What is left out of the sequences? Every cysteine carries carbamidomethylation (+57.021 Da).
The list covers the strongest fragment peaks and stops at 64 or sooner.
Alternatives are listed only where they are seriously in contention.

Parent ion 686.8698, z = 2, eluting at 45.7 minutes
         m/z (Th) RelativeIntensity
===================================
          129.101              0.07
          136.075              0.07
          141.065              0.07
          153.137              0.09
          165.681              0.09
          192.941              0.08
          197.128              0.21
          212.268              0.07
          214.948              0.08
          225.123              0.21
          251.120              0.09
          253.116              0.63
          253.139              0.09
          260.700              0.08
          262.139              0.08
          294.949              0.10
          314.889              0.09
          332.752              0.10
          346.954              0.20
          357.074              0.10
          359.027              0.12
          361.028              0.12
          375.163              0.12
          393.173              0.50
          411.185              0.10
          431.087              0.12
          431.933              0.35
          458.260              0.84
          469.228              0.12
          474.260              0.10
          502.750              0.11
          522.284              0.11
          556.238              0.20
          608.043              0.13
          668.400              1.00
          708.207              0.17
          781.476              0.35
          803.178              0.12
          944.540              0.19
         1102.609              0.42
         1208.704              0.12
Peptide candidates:
1) [Acetyl]-LDGTYLPLPVDK: confident, 99%
Modified residues: acetylation on the N-terminus; Calculated mass: 1371.7286 Da; Matched intensity: 50%; Protein: Phospholipase A and acyltransferase 5 (PLAAT5, Q96KN8); Protein's organism: Homo sapiens; Observed mass: 1371.725 Da; Order not fixed by the main ion series: L1-D2, G3-T4, P7-L8, P9-V10, D11-K12
Peak annotations:
ion	m/z
y_1-H2O	129.101
imm. Y	136.075
int. PV	197.128
b_2-H2O	253.116
y_2	262.139
b_4-H2O	411.185
y_4	458.260
y_6	668.400
y_7	781.476
y_8	944.540
y_10	1102.609

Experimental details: Sample from Homo sapiens. The proteins had been digested by trypsin. The data were collected using HCD fragmentation.